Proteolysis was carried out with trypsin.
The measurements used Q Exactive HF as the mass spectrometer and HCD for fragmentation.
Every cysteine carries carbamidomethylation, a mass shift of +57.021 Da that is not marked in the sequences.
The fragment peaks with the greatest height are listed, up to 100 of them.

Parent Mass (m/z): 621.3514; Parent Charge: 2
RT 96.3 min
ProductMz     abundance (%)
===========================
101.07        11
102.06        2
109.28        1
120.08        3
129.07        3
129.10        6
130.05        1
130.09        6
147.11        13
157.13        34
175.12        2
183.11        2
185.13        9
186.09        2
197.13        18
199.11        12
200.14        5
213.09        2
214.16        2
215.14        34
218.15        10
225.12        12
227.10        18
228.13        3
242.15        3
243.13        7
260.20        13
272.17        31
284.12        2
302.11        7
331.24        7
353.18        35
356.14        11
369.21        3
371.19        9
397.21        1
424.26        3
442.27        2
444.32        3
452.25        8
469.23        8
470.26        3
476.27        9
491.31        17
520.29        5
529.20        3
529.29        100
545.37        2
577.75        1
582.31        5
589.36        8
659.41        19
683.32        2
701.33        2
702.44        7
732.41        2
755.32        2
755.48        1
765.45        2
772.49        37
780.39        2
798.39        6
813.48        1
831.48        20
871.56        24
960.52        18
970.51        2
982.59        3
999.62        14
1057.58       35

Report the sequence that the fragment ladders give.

The precursor has m/z 621.3514 and charge 2+, which gives a neutral mass of 1240.688 Da.

y series, read from the C-terminus, beginning at water plus a proton (19.018):
y1 147.11: +128.09 = K
y2 260.20: +113.09 = L/I
y4 476.27: +216.07 = a gap, perhaps D + T, or E + S
y5 589.36: +113.09 = L/I
y6 702.44: +113.08 = L/I
y7 831.48: +129.04 = E
y8 960.52: +129.04 = E
y9 1057.58: +97.06 = P
Step from the last y ion to MH+: 184.12 = a gap, perhaps A + L/I

The steps fix [gap 184.12]PEELL[gap 216.07]LK, where a mass stands for residues that they leave open. Each L may be isoleucine.

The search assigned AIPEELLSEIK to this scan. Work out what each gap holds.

- AI: calculated 184.121, observed 184.12
- SE: calculated 216.075, observed 216.07
Whole peptide: calculated 1240.691 Da, measured 1240.688.

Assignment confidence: secure
Matched peaks: {"immonium E": 102.06, "y1-18": 129.10, "y1-17": 130.09, "y1": 147.11, "a2": 157.13, "b2": 185.13, "y2": 260.20, "internal-PEE": 356.14, "internal-IPEE": 469.23, "y4": 476.27, "y9-18^2": 520.29, "y9^2": 529.29, "internal-PEELL": 582.31, "y5": 589.36, "y6": 702.44, "y7-18": 813.48, "y7": 831.48, "y8": 960.52, "y9": 1057.58}
Further peaks fit a co-eluting peptide: EIQVLNTLLAK, 2+, precursor 621.38. Ions: y2 218.15, b2 243.13, y3 331.24, b3 371.19, y4 444.32, b4 470.26, y5 545.37, y6 659.41, y7 772.49, y8 871.56, y9 999.62